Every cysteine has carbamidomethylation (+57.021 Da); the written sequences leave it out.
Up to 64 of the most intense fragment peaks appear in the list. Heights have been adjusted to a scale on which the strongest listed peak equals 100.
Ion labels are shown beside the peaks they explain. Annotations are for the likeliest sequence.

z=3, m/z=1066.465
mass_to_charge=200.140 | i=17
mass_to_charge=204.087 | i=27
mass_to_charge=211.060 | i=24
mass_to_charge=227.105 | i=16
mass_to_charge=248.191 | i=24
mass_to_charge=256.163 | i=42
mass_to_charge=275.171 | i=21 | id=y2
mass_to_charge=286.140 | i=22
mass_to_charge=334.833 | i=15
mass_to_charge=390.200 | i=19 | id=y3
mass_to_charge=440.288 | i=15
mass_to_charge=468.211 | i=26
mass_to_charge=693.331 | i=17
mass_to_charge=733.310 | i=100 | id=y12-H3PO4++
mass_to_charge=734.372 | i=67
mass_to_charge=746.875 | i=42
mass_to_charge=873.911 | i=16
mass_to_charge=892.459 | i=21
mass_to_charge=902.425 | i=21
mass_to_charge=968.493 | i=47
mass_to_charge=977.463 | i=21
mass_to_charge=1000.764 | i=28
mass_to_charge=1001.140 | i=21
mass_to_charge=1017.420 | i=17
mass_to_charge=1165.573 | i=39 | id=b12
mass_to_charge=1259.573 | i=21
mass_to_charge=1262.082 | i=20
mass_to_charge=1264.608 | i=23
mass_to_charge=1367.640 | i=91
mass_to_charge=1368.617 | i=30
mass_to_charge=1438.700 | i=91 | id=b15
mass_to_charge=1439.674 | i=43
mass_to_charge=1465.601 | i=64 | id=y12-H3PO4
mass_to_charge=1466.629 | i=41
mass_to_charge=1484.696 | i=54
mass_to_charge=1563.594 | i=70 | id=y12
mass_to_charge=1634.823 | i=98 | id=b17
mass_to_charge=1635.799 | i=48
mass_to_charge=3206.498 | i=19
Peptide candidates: {"SSVSDAPVHITASGEPVPIS(+79.97)EES(+79.97)EELDQK": 0.60}
Observed mass: 3196.373 Da

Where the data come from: Species of origin: Homo sapiens. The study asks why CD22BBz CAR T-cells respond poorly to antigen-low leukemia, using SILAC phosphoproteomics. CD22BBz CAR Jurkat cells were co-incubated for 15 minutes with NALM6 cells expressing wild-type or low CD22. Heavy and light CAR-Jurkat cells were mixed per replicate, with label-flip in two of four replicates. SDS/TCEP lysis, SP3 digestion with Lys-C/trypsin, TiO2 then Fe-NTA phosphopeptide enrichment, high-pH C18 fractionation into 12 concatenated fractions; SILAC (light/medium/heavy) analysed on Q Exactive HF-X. Digestion was done with trypsin. The mass spectrometer used for acquisition was Q Exactive HF-X. Peaks come from MaxQuant's processed lists, in which most multiply charged fragments are given as 1+.